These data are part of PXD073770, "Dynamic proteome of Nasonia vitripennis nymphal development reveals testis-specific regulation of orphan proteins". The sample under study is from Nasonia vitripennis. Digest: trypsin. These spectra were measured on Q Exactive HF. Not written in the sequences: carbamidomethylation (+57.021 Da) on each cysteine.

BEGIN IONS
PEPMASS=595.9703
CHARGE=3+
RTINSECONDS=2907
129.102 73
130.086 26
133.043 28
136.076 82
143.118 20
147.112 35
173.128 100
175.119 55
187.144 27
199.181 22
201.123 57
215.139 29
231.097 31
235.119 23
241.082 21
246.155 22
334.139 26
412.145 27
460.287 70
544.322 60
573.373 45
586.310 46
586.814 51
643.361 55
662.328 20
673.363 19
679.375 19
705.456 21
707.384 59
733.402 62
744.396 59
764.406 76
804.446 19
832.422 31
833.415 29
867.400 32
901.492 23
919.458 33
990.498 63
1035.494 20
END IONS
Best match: EENGAIRDPACITALR
Certainty: 0.99
Modified residues: only the fixed ones; Chemical formula: C73H124N24O26S; Theoretical neutral mass: 1784.8839 Da; Backbone bonds with an ion: 10 of 15; Species: Nasonia vitripennis
Annotated peaks:
- imm C(cam), 133.043
- y1, 175.119
- internal IT-28, 187.144
- internal IT, 215.139
- a2, 231.097
- b2-18, 241.082
- b4-18, 412.145
- y4, 460.287
- y5, 573.373
- y10(2+), 586.814
- y11(2+), 643.361
- y13(2+), 707.384
- y6, 733.402
- y14(2+), 764.406
- y7, 804.446
- b8-18, 867.400
- y8, 901.492
- b10-18, 1035.494